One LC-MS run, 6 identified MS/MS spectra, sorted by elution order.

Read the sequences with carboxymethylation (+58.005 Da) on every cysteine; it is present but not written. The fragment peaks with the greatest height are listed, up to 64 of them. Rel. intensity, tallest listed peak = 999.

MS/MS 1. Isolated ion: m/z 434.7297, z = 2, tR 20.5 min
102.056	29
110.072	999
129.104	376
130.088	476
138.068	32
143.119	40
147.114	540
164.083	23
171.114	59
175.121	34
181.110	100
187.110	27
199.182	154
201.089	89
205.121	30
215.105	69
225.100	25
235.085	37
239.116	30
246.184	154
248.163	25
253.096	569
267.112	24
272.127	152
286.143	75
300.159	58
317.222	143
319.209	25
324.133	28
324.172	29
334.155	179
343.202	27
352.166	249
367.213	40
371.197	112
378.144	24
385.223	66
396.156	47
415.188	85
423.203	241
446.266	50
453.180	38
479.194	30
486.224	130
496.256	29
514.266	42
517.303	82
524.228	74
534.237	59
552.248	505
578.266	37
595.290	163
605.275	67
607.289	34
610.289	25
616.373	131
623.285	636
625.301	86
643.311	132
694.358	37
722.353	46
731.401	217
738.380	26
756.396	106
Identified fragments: 147.11 = y1+ +K; 246.18 = y2+ +V; 317.22 = y3+ +A; 446.27 = y4+ +E; 517.30 = y5+ +A; 616.37 = y6+ +V; 731.40 = y7+ +D; 253.10 = b2+ +HD; 352.17 = b3+ +V; 423.20 = b4+ +A; 552.25 = b5+ +E; 623.29 = b6+ +A; 722.35 = b7+ +V; 129.10 = y1-H2O+; 130.09 = y1-NH3+; 235.09 = b2-H2O+; 334.16 = b3-H2O+; 534.24 = b5-H2O+; 605.28 = b6-H2O+; 225.10 = a2+; 324.17 = a3+; 595.29 = a6+; 694.36 = a7+; 143.12 = internal VA-CO; 171.11 = internal VA; 187.11 = internal DV-CO; 201.09 = internal AE; 215.11 = internal DV; 272.13 = internal AEA; 286.14 = internal DVA; 300.16 = internal VAE; 371.20 = internal VAEA; 415.19 = internal DVAE; 102.06 = imm(E); 110.07 = imm(H)
Best match: HDVAEAVK
Estimated confidence: firm
Modified residues: none
Elemental formula: C37H61N11O13
Monoisotopic mass: 867.4450 Da

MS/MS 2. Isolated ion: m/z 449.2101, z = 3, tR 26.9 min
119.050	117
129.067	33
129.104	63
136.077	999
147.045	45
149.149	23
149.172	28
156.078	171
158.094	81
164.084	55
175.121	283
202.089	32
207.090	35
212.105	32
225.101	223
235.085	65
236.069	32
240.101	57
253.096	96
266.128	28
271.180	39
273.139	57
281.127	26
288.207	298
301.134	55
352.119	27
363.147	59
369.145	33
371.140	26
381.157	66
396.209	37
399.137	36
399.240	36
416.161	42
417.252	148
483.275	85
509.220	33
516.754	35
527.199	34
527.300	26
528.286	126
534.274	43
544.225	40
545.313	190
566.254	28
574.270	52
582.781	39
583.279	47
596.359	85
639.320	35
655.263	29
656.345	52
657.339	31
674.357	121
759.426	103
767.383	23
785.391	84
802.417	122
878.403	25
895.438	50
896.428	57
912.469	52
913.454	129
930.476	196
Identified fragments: 175.12 = y1+ +R; 288.21 = y2+ +L; 417.25 = y3+ +E; 545.31 = y4+ +Q; 674.36 = y5+ +E; 802.42 = y6+ +Q; 930.48 = y7+ +Q; 534.27 = y8++ +H; 416.16 = b3+ +YDH; 544.23 = b4+ +Q; 158.09 = y1-NH3+; 271.18 = y2-NH3+; 399.24 = y3-H2O+; 527.30 = y4-H2O+; 528.29 = y4-NH3+; 656.35 = y5-H2O+; 785.39 = y6-NH3+; 912.47 = y7-H2O+; 913.45 = y7-NH3+; 582.78 = y9-H2O++; 583.28 = y9-NH3++; 527.20 = b4-NH3+; 655.26 = b5-NH3+; 225.10 = internal DH-CO; 253.10 = internal DH; 266.13 = internal HQ; 381.16 = internal DHQ; 509.22 = internal DHQQ; 136.08 = imm(Y)
Best match: YDHQQEQELR
Estimated confidence: firm
Modified residues: none
Elemental formula: C56H84N18O21
Monoisotopic mass: 1344.6058 Da

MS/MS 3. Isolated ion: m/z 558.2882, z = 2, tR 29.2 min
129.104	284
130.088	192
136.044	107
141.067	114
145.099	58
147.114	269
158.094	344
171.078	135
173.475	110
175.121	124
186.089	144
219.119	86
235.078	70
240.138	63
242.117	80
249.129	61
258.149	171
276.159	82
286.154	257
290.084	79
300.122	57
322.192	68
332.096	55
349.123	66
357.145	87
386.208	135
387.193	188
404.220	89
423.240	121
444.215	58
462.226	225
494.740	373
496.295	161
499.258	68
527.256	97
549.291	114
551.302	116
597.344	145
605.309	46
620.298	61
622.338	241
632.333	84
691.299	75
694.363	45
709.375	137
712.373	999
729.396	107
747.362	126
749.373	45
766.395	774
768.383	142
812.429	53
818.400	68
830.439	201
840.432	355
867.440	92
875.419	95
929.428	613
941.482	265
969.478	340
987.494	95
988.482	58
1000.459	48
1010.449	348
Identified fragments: 147.11 = y1+ +K; 276.16 = y2+ +E; 404.22 = y3+ +Q; 620.30 = y5+ +TD; 830.44 = y7+ +PL; 286.15 = b2+ +(+42.01)-SR; 496.30 = b4+ +PL; 597.34 = b5+ +T; 712.37 = b6+ +D; 840.43 = b7+ +Q; 969.48 = b8+ +E; 129.10 = y1-H2O+; 130.09 = y1-NH3+; 258.15 = y2-H2O+; 386.21 = y3-H2O+; 387.19 = y3-NH3+; 812.43 = y7-H2O+; 240.14 = b4-NH3++; 694.36 = b6-H2O+; 941.48 = a8+; 549.29 = precursor-H2O++
Best match: (+42.01)-SRPLTDQEK
Estimated confidence: firm
Modified residues: acetylation on the N-terminus
Elemental formula: C46H78N14O18
Monoisotopic mass: 1114.5619 Da

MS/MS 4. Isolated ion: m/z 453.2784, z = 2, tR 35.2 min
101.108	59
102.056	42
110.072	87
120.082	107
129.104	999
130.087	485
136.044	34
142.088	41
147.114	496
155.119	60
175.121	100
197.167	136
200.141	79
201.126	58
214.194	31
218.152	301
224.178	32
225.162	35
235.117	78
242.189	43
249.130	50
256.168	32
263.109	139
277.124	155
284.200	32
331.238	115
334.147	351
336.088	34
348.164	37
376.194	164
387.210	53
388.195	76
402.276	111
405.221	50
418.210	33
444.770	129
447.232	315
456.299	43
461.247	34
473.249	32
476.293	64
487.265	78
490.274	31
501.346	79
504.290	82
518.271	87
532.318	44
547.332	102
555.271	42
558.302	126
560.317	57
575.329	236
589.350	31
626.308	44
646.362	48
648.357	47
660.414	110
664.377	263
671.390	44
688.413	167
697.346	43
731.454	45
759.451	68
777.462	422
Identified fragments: 147.11 = y1+ +K; 218.15 = y2+ +A; 331.24 = y3+ +L; 501.35 = y5+ +GI; 777.46 = y7+ +EF; 405.22 = b3+ +KEF; 575.33 = b5+ +GI; 688.41 = b6+ +L; 759.45 = b7+ +A; 129.10 = y1-H2O+; 130.09 = y1-NH3+; 200.14 = y2-H2O+; 201.13 = y2-NH3+; 387.21 = b3-H2O+; 388.20 = b3-NH3+; 558.30 = b5-NH3+; 671.39 = b6-NH3+; 101.11 = a1+; 547.33 = a5+; 660.41 = a6+; 731.45 = a7+; 444.77 = precursor-NH3++; 284.20 = internal GIL; 334.15 = internal EFG; 447.23 = internal EFGI; 102.06 = imm(E); 120.08 = imm(F)
Best match: KEFGILAK
Estimated confidence: good
Modified residues: none
Elemental formula: C43H72N10O11
Monoisotopic mass: 904.5382 Da

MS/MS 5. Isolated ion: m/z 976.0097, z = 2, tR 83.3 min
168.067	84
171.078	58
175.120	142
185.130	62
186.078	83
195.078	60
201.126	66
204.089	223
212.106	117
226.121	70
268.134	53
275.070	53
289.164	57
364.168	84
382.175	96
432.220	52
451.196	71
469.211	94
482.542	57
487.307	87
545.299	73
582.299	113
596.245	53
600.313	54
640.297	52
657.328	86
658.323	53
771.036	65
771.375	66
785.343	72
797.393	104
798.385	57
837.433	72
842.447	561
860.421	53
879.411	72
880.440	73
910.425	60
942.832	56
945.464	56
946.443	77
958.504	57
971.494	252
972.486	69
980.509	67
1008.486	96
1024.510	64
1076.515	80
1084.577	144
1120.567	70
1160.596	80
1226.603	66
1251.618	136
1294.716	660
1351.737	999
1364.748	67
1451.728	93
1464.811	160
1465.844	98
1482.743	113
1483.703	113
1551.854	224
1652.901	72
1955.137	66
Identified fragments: 175.12 = y1+ +R; 289.16 = y2+ +N; 487.31 = y4+ +VV; 842.45 = y7+ +PEE; 971.49 = y8+ +E; 1084.58 = y9+ +L; 1294.72 = y11+ +PL; 1351.74 = y12+ +G; 1464.81 = y13+ +L; 1551.85 = y14+ +S; 1652.90 = y15+ +T; 212.11 = b2+ +NP; 657.33 = b7+; 195.08 = b2-NH3+; 382.18 = b4-H2O+; 469.21 = b5-H2O+; 582.30 = b6-H2O+; 640.30 = b7-NH3+; 201.13 = internal SL
Best match: NPSTSLGPLLEPEEVVNR
Estimated confidence: firm
Modified residues: none
Elemental formula: C84H139N23O30
Monoisotopic mass: 1950.0058 Da

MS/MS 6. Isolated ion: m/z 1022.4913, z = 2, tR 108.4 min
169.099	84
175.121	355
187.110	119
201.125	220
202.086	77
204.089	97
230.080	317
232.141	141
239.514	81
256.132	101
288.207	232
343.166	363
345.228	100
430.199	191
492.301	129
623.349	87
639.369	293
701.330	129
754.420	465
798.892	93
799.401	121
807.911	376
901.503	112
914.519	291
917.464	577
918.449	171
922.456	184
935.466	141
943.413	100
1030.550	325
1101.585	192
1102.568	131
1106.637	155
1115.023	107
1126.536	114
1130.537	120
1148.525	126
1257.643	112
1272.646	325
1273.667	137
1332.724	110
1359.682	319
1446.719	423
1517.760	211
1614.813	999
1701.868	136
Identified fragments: 175.12 = y1+ +R; 232.14 = y2+ +G; 345.23 = y3+ +I; 492.30 = y4+ +F; 639.37 = y5+ +F; 917.46 = y7+ +YD; 1030.55 = y8+ +I; 1101.59 = y9+ +A; 1272.65 = y11+ +GN; 1359.68 = y12+ +S; 1446.72 = y13+ +S; 1517.76 = y14+ +A; 1614.81 = y15+ +P; 807.91 = y15++; 230.08 = b2+ +ND; 343.17 = b3+ +L; 430.20 = b4+ +S; 943.41 = b10+; 798.89 = y15-H2O++; 799.40 = y15-NH3++; 202.09 = a2+; 169.10 = internal PA; 201.13 = internal LS; 256.13 = internal SPA
Best match: NDLSPASSGNAIYDFFIGR
Estimated confidence: firm
Modified residues: none
Elemental formula: C91H134N24O30
Monoisotopic mass: 2042.9698 Da

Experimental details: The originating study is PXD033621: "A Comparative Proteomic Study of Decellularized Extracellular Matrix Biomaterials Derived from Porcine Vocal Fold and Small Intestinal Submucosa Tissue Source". The sample was taken from Sus scrofa. Conditions of this sample: material: small intestinal submucosa; treatment: decellularized (commercial). Digestion was done with trypsin. Acquisition instrument: Orbitrap Fusion.